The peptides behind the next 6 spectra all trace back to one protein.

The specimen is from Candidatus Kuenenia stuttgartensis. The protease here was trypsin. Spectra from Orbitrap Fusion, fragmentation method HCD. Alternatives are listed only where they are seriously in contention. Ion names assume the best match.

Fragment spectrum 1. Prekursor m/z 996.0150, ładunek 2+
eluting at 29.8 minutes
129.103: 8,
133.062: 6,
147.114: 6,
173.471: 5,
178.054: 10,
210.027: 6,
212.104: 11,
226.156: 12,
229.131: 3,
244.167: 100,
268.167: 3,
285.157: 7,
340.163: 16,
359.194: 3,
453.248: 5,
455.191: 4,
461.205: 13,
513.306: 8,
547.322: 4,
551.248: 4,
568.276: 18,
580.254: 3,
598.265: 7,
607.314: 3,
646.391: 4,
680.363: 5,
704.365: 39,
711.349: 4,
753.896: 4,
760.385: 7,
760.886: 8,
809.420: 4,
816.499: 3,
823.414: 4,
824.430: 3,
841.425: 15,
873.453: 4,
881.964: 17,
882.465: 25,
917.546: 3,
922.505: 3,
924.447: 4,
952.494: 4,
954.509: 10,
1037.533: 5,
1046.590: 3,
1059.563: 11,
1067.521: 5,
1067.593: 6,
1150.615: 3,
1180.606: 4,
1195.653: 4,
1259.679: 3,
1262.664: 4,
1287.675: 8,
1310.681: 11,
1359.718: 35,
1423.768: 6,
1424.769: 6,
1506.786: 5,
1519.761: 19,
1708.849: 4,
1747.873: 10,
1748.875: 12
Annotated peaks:
244.167 y2
704.365 y6
882.465 y15²⁺ iso1
568.276 b5
881.964 y15²⁺
340.163 PNQ internal
841.425 y7
461.205 PTFD internal
226.156 y2-H2O
1748.875 b15 iso1
1310.681 y11
212.104 PN internal
1747.873 b15
954.509 y8
1287.675 b11
129.103 y1-H2O
1424.769 y12 iso1
1423.768 y12
147.114 y1
1067.593 y9
453.248 PNQL internal
1037.533 b9
873.453 y15-NH3²⁺
924.447 b8
823.414 y7-H2O
455.191 DPNQ internal
1195.653 y10
551.248 b5-NH3
1150.615 b10
607.314 y5
824.430 y14-H2O²⁺
1259.679 a11
359.194 y3
Hits:
- IDPNQLDQLLHPTFDPK (0.99)

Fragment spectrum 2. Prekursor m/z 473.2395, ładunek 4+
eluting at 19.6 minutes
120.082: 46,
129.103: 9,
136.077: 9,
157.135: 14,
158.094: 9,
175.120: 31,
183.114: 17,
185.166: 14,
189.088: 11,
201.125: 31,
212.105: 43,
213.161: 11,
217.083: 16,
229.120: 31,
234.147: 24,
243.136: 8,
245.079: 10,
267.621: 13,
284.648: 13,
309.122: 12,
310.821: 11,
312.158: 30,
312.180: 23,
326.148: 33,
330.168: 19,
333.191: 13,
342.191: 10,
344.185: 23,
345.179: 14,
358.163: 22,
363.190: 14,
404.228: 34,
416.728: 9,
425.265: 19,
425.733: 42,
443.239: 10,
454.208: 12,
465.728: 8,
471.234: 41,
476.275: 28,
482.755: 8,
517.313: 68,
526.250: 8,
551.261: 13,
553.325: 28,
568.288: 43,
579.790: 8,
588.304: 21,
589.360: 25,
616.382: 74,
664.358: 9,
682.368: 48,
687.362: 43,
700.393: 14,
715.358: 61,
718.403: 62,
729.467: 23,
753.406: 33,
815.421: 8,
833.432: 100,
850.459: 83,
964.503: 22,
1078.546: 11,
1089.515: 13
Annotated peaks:
833.432 y7-NH3
850.459 y7
715.358 b6
682.368 y5
120.082 imm(F)
212.105 PN internal
687.362 a6
568.288 b5
425.733 y7²⁺
471.234 b4
753.406 y6
326.148 PNN internal
175.120 y1
553.325 y4
312.180 y2
964.503 y8
588.304 y10²⁺
425.265 y3
284.648 b5²⁺
551.261 b5-NH3
454.208 b4-NH3
1078.546 y9
443.239 a4
342.191 b3
416.728 y7-H2O²⁺
158.094 a2
664.358 y5-H2O
482.755 y8²⁺
579.790 y10-NH3²⁺
Hits:
- NAREPFPNNPAEQLHR (0.99)
Apparently also in the isolation window: LDELLESK/2 at m/z 473.76, with b2 229.120, y2 234.147, b3 358.163, y3 363.190, y4 476.275, y5 589.360, y6 718.403

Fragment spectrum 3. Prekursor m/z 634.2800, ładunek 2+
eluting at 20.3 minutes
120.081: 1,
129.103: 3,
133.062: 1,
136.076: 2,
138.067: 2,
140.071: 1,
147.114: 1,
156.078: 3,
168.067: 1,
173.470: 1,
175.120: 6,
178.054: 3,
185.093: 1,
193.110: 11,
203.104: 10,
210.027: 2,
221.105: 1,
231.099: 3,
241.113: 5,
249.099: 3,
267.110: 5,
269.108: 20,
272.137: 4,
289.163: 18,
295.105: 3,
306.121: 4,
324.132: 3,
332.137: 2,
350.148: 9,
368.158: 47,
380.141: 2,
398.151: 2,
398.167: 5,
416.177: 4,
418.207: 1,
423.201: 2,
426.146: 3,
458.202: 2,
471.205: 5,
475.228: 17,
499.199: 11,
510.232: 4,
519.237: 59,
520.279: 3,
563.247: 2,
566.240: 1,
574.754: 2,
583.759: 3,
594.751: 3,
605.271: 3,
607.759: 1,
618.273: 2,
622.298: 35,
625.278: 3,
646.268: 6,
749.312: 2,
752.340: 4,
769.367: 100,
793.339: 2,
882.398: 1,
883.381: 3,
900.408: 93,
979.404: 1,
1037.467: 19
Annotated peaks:
769.367 y6
900.408 y7
519.237 y8²⁺
368.158 b3
622.298 y5
269.108 HM internal
1037.467 y8
289.163 y2
475.228 y4
499.199 b4
203.104 a2
350.148 b3-H2O
175.120 y1
646.268 b5
267.110 EH internal
471.205 a4
241.113 HM-CO internal
510.232 y8-H2O²⁺
752.340 y6-NH3
272.137 y2-NH3
416.177 HMF internal
231.099 b2
249.099 EH-H2O internal
625.278 precursor-H2O²⁺
605.271 y5-NH3
883.381 y7-NH3
583.759 y9²⁺
793.339 b6
458.202 y4-NH3
574.754 y9-H2O²⁺
398.151 EHM internal
618.273 a5
563.247 HMFF internal
380.141 EHM-H2O internal
418.207 y3
120.081 imm(F)
979.404 b8
882.398 y7-H2O
Hits:
- TEHMFFGENR (0.99)

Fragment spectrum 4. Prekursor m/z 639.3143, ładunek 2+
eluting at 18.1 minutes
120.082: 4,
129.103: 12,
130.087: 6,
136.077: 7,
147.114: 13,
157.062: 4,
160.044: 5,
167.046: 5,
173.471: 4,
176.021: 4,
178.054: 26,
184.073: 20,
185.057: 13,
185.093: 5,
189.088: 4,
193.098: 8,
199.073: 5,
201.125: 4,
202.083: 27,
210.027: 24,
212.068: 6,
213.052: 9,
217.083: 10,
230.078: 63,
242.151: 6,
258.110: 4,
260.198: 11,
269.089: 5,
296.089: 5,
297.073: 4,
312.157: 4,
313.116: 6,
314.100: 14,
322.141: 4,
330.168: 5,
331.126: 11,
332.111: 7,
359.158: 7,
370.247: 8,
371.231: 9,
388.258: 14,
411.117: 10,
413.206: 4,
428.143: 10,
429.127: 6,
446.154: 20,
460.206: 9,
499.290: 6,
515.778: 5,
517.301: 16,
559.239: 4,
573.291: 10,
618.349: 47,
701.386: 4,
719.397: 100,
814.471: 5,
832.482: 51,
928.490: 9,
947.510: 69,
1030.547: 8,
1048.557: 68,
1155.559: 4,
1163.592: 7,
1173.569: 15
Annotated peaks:
719.397 y6
947.510 y8
1048.557 y9
230.078 b2
832.482 y7
618.349 y5
202.083 a2
446.154 b4
517.301 y4
388.258 y3
314.100 b3-NH3
147.114 y1
129.103 y1-H2O
260.198 y2
331.126 b3
573.291 y10-H2O²⁺
217.083 DT internal
428.143 b4-H2O
460.206 TTEQ internal
213.052 b2-NH3
371.231 y3-NH3
370.247 y3-H2O
1030.547 y9-H2O
1163.592 y10
359.158 TEQ internal
332.111 DTD internal
212.068 b2-H2O
130.087 y1-NH3
313.116 b3-H2O
429.127 b4-NH3
499.290 y4-H2O
242.151 QL internal
199.073 DT-H2O internal
515.778 y9-H2O²⁺
814.471 y7-H2O
330.168 TDL internal
312.157 TDL-H2O internal
189.088 DT-CO internal
701.386 y6-H2O
258.110 EQ internal
559.239 b5
Hits:
- NDTDLTTEQLK (0.99)

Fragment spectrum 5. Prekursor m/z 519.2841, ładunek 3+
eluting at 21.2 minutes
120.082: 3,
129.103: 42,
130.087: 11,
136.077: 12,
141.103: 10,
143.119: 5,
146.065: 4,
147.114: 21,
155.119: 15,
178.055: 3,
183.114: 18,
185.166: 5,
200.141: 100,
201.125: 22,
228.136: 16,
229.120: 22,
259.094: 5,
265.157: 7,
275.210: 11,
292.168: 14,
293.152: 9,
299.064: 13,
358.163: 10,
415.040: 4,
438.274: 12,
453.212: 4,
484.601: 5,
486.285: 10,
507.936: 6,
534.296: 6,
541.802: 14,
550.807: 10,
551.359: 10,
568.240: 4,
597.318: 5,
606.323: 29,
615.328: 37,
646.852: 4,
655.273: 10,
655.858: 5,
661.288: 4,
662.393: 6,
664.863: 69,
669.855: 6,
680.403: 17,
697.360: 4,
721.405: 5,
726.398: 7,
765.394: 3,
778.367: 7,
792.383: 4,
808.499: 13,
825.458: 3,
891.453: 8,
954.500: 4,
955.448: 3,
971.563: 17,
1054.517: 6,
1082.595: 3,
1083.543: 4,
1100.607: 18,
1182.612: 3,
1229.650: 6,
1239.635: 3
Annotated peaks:
200.141 a2
664.863 y10²⁺
129.103 y1-H2O
615.328 y9²⁺
606.323 y9-H2O²⁺
201.125 VE-CO internal
229.120 VE internal
147.114 y1
1100.607 y8
680.403 y5
971.563 y7
228.136 b2
541.802 y8-H2O²⁺
292.168 YK internal
808.499 y6
136.077 imm(Y)
438.274 y3
275.210 y2
130.087 y1-NH3
550.807 y8²⁺
486.285 y7²⁺
358.163 VEE internal
551.359 y4
534.296 YKEI internal
1229.650 y9
662.393 y5-H2O
655.858 y10-H2O²⁺
259.094 EE internal
721.405 y11²⁺
1082.595 y8-H2O
Hits:
- NIVEEYKEIYKK (0.99)

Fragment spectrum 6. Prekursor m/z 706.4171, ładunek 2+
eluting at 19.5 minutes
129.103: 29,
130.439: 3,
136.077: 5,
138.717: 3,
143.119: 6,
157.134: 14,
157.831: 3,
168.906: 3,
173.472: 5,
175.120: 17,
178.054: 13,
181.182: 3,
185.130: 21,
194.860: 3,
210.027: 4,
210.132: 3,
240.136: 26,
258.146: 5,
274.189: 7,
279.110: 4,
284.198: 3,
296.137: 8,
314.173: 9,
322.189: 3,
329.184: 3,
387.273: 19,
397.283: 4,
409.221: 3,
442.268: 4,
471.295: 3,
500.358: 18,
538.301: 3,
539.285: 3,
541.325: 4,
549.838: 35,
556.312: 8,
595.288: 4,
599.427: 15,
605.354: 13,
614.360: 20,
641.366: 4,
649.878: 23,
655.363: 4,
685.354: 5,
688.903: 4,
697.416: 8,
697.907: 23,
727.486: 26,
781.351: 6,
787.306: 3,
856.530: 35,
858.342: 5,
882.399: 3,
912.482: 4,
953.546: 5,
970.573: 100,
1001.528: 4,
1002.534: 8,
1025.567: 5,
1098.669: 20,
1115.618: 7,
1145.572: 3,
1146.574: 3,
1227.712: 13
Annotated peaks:
970.573 y8
856.530 y7
549.838 y9²⁺
727.486 y6
240.136 EK-H2O internal
649.878 y11²⁺
697.907 precursor-NH3²⁺
185.130 b2
1098.669 y9
614.360 y10²⁺
387.273 y3
500.358 y4
175.120 y1
599.427 y5
157.134 a2
1227.712 y10
605.354 y10-H2O²⁺
314.173 b3
697.416 precursor-H2O²⁺
556.312 b5
274.189 y2
258.146 EK internal
1025.567 b9
685.354 b6
953.546 y8-NH3
912.482 b8
541.325 y9-NH3²⁺
641.366 y11-NH3²⁺
442.268 b4
329.184 AEK internal
539.285 b5-NH3
538.301 b5-H2O
Hits:
- LAEKNEQVILVR (0.99)

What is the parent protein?
Pyruvate, phosphate dikinase (ppsA, Q1Q177, Kuenenia stuttgartiensis).

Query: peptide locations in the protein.
NDTDLTTEQLK (172-182), NIVEEYKEIYKK (183-194), NAREPFPNNPAEQLHR (195-210), IDPNQLDQLLHPTFDPK (372-388), LAEKNEQVILVR (419-430), TEHMFFGENR (564-573).

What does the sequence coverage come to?
Sequence coverage is 8% (78 of 922 residues).